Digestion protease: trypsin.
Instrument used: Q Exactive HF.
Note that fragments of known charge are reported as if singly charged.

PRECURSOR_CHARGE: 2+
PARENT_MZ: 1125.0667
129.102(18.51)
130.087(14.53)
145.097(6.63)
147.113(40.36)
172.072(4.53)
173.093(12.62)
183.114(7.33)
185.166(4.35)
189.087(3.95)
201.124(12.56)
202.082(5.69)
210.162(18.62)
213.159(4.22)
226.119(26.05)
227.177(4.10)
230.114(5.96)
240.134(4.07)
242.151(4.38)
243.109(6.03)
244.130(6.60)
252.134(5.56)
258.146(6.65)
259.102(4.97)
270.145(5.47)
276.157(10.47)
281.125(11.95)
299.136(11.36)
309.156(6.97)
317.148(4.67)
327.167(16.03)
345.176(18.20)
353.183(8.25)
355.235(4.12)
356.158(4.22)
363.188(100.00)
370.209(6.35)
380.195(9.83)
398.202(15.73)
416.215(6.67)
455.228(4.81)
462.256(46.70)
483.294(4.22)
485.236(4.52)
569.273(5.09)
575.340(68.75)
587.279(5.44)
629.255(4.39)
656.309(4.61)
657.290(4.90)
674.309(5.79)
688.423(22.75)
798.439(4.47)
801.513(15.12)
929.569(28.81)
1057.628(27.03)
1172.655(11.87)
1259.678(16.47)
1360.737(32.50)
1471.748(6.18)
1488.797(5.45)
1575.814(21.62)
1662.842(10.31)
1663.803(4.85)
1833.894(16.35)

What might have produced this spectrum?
{"GSVTAGNSSQTSDGAGALILVSEK": "firm, 99%"}

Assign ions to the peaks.
| m/z | ion |
|---|---|
| 363.188 | y3 |
| 575.340 | y5 |
| 462.256 | y4 |
| 147.113 | y1 |
| 1360.737 | y14 |
| 929.569 | y9 |
| 1057.628 | y11 |
| 226.119 | b3-H2O |
| 688.423 | y6 |
| 1575.814 | y16 |
| 129.102 | y1-H2O |
| 345.176 | b4 |
| 1259.678 | y13 |
| 1833.894 | y19 |
| 327.167 | b4-H2O |
| 398.202 | b5-H2O |
| 801.513 | y7 |
| 130.087 | y1-NH3 |
| 173.093 | internal-TA |
| 201.124 | internal-VT |
| 1172.655 | y12 |
| 299.136 | internal-SQT-H2O |
| 276.157 | y2 |
| 1662.842 | y17 |
| 183.114 | internal-VT-H2O |
| 416.215 | b5 |
| 258.146 | y2-H2O |
| 145.097 | internal-TA-CO |
| 244.130 | b3 |
| 1471.748 | y15-NH3 |
| 243.109 | internal-AGN |
| 230.114 | internal-QT |
| 674.309 | b8 |
| 202.082 | internal-NS |
| 1488.797 | y15 |
| 587.279 | b7 |
| 569.273 | b7-H2O |
| 259.102 | internal-GNS |
| 657.290 | b8-NH3 |
| 455.228 | b6-H2O |
| 317.148 | internal-SQT |
| 656.309 | b8-H2O |
| 172.072 | internal-GN |
| 242.151 | internal-GAL |
| 185.166 | internal-LV-CO |
| 213.159 | internal-LV |
| 355.235 | internal-GALI |
| 227.177 | internal-LI |
| 189.087 | internal-TS |

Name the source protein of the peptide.
acetyl-CoA C-acyltransferase (E6A55_02335, A0AAE5ZC13), residues 246 to 269 (not unique: other genes encoding it, 1).